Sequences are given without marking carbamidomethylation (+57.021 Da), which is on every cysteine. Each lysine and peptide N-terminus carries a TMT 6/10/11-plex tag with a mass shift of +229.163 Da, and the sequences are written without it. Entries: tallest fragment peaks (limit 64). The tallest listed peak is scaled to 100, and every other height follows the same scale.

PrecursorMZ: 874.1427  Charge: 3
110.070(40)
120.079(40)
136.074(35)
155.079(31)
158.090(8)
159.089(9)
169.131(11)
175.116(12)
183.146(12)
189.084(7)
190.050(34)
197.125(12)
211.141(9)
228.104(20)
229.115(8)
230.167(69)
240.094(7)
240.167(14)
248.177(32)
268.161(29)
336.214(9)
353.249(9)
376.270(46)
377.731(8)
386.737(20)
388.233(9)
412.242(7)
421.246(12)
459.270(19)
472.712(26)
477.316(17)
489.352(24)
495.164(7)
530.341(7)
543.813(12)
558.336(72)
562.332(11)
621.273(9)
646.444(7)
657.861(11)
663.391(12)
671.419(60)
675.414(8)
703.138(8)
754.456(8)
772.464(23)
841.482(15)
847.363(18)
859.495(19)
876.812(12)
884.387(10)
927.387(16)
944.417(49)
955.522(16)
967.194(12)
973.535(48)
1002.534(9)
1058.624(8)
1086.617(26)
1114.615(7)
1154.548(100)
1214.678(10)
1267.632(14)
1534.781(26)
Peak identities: 1154.548 is y10 | 558.336 is b4 | 230.167 is tag ion | 671.419 is b5 | 944.417 is y8 | 973.535 is b8 | 155.079 is internal-PG | 268.161 is internal-LPG | 1086.617 is b9 | 472.712 is y8²⁺ | 1534.781 is y14 | 772.464 is b6 | 459.270 is b3 | 859.495 is b7 | 847.363 is y7 | 955.522 is b8-H2O | 927.387 is y8-NH3 | 841.482 is b7-H2O | 1267.632 is y11 | 183.146 is internal-LP-CO | 175.116 is y1 | 621.273 is y5 | 388.233 is b2 | 211.141 is internal-LP | 754.456 is b6-H2O | 158.090 is y1-NH3 | 1058.624 is a9 | 530.341 is a4 | 189.084 is internal-TS
Sequence: SAAVLTSNLPGILPLPPEEESTR (99%)
Modifications: only the fixed ones
Error: -9.9 ppm
Matched intensity: 58%
Backbone bonds with an ion: 14 of 22
From protein: Beta-gamma crystallin domain containing 3 (Crybg3, A0A338P6N4)
Position in protein: 917-939
Protein's organism: Mus musculus
Measured neutral mass: 2619.406 Da

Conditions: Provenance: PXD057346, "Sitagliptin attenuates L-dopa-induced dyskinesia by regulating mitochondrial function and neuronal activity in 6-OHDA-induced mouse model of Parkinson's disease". Taxon: Mus musculus. Sample conditions: run type: fraction series; material: striatum; mixed conditions: vehicle + L-dopa and sitagliptin + L-dopa; fraction: fraction 09. The proteins had been digested by trypsin. MS instrument: Orbitrap Exploris 240 | fragmentation: HCD.